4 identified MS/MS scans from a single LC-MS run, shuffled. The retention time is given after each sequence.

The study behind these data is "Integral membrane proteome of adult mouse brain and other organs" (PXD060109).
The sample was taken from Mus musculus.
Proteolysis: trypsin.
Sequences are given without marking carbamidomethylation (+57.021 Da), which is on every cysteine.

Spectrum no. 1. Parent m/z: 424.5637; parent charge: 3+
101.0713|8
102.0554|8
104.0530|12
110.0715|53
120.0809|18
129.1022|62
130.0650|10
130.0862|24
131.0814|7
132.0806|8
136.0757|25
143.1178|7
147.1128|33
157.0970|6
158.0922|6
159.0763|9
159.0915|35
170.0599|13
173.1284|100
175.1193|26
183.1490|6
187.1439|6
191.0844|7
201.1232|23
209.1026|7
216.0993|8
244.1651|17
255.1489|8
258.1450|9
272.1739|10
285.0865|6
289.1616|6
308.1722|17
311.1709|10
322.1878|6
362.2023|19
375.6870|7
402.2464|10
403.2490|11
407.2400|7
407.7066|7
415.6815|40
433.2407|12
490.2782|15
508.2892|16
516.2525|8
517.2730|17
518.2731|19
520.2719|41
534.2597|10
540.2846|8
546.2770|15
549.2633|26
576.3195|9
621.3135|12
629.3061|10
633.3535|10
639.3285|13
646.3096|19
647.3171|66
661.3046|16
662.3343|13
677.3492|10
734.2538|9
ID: VAHVTMLSASQK
Chance of being right: 99%
Labelled peaks:
- y1 +K, 147.11
- y3 +SQ, 362.20
- y4 +A, 433.24
- y5 +S, 520.27
- y6 +L, 633.35
- b3 +VAH, 308.17
- b4 +V, 407.24
- b5 +T, 508.29
- b6 +M, 639.33
- y1-H2O, 129.10
- y1-NH3, 130.09
- y2-NH3, 258.15
- b5-H2O, 490.28
- b6-H2O, 621.31
- a2, 143.12
- imm Q, 101.07
- imm M, 104.05
- imm H, 110.07
Recorded at 47.9 min

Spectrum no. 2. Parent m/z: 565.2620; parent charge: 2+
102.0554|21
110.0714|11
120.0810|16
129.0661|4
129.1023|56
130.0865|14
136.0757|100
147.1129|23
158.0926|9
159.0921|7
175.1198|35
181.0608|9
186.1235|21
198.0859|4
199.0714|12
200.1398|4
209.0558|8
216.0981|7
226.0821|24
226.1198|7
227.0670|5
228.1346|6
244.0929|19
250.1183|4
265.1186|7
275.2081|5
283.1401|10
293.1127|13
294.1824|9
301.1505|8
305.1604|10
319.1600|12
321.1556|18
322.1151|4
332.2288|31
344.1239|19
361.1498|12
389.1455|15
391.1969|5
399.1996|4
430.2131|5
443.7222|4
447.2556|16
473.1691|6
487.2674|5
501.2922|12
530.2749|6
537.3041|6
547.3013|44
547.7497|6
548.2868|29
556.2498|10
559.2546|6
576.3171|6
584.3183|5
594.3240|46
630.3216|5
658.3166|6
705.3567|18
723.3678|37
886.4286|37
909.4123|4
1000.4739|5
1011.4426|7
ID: ENYEFN(deam)GKK
Chance of being right: 99%
Labelled peaks:
- y1 +K, 147.11
- y2 +K, 275.21
- y3 +G, 332.23
- y4 +N(deam), 447.26
- y5 +F, 594.32
- y6 +E, 723.37
- y7 +Y, 886.43
- y7++, 443.72
- y8 +N, 1000.47
- b2 +EN, 244.09
- y1-H2O, 129.10
- y1-NH3, 130.09
- y6-H2O, 705.36
- b2-H2O, 226.08
- b2-NH3, 227.07
- b3-H2O, 389.15
- a1, 102.06
- a2, 216.10
- int. GK, 186.12
- int. YE-CO, 265.12
- int. YE, 293.11
- int. N(deam)GK, 301.15
- imm F, 120.08
- imm Y, 136.08
Recorded at 37.7 min

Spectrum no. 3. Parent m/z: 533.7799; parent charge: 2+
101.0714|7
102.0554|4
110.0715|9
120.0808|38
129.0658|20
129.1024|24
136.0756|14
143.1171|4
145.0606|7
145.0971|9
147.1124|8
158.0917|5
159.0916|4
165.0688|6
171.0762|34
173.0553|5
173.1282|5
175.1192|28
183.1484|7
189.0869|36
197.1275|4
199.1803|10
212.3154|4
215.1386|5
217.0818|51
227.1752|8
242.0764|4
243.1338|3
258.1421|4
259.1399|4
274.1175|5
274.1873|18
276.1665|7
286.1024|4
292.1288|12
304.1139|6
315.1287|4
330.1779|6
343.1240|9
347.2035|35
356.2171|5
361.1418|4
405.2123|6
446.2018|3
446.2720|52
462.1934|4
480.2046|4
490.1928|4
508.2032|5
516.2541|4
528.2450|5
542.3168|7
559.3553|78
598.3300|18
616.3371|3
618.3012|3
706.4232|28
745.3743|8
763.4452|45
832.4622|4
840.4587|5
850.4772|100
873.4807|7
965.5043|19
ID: TDSGFLVATR
Chance of being right: 99%
Labelled peaks:
- y1 +R, 175.12
- y2 +T, 276.17
- y3 +A, 347.20
- y4 +V, 446.27
- y5 +L, 559.36
- y6 +F, 706.42
- y7 +G, 763.45
- y8 +S, 850.48
- y9 +D, 965.50
- b2 +TD, 217.08
- b3 +S, 304.11
- b5 +GF, 508.20
- y1-NH3, 158.09
- y2-NH3, 259.14
- y3-NH3, 330.18
- y8-H2O, 832.46
- b3-H2O, 286.10
- b4-H2O, 343.12
- b5-H2O, 490.19
- a2, 189.09
- int. SG, 145.06
- int. SGF-H2O, 274.12
- int. SGF, 292.13
- int. SGFL, 405.21
- imm F, 120.08
Recorded at 70.0 min

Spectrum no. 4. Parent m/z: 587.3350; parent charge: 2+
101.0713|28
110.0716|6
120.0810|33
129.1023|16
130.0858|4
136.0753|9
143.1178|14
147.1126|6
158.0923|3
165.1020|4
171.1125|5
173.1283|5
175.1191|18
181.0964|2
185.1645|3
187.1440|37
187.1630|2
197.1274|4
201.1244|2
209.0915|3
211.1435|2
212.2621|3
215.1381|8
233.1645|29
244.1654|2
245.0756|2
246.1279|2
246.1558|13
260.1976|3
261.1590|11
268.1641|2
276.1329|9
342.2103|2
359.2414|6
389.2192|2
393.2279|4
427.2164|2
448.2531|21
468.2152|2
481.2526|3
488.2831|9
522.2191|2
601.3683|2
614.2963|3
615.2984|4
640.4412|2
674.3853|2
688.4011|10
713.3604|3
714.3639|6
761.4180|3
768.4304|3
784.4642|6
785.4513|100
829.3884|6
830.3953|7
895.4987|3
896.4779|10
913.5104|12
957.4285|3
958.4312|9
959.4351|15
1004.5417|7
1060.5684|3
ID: LFQPSIQ(deam)LAR
Chance of being right: 99%
Labelled peaks:
- y1 +R, 175.12
- y2 +A, 246.16
- y3 +L, 359.24
- y4 +Q(deam), 488.28
- y5 +I, 601.37
- y6 +S, 688.40
- y7 +P, 785.45
- y7++, 393.23
- y8 +Q, 913.51
- y9 +F, 1060.57
- b2 +LF, 261.16
- b3 +Q, 389.22
- y1-NH3, 158.09
- y3-NH3, 342.21
- y7-NH3, 768.43
- y8-H2O, 895.50
- y8-NH3, 896.48
- y8-H2O++, 448.25
- a2, 233.16
- int. SI-CO, 173.13
- int. SI, 201.12
- int. FQ, 276.13
- int. PSIQ(deam), 427.22
- imm Q, 101.07
- imm F, 120.08
Recorded at 94.9 min